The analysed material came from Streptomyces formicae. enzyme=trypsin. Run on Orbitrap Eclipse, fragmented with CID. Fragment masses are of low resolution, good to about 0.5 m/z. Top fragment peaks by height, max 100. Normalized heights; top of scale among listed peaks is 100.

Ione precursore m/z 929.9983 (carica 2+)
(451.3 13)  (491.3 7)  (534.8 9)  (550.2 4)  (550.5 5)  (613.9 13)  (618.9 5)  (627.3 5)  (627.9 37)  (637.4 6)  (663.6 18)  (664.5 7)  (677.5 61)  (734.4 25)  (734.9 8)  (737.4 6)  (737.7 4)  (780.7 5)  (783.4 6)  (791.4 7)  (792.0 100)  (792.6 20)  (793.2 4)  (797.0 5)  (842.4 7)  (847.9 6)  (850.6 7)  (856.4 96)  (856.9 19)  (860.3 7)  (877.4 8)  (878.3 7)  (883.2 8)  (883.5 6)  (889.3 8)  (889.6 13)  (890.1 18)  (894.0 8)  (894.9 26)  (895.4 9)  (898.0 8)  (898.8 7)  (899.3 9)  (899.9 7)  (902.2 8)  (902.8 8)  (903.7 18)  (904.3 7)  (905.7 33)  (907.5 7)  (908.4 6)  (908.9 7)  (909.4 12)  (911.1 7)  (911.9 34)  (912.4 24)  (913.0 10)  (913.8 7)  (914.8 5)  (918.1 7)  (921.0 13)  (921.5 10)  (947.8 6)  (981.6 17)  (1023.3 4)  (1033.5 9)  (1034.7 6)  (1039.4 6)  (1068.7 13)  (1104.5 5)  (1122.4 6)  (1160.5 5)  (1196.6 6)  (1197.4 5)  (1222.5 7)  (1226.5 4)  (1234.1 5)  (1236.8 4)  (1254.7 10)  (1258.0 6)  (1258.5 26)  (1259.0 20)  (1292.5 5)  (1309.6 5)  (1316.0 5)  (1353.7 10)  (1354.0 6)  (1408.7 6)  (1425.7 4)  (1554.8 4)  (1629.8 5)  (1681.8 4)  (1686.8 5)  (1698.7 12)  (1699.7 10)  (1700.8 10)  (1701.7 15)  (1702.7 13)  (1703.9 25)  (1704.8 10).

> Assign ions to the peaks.
791.4: y6, 1122.4: y9 +LMS, 850.6: b2 +[TMTpro]-K[TMTpro]L, 981.6: b3 +M, 1068.7: b4 +S, 1254.7: b5 +W, 627.9: b5^2+, 1353.7: b6 +V, 677.5: b6^2+, 792.0: b8^2+ +ND, 856.4: b9^2+ +E, 860.3: y7-H2O, 1104.5: y9-H2O, 1236.8: b5-H2O, 921.0: parent-H2O^2+

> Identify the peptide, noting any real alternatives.
[TMTpro]-K[TMTpro]LMSWVNDEE
Confidence in the match: 99%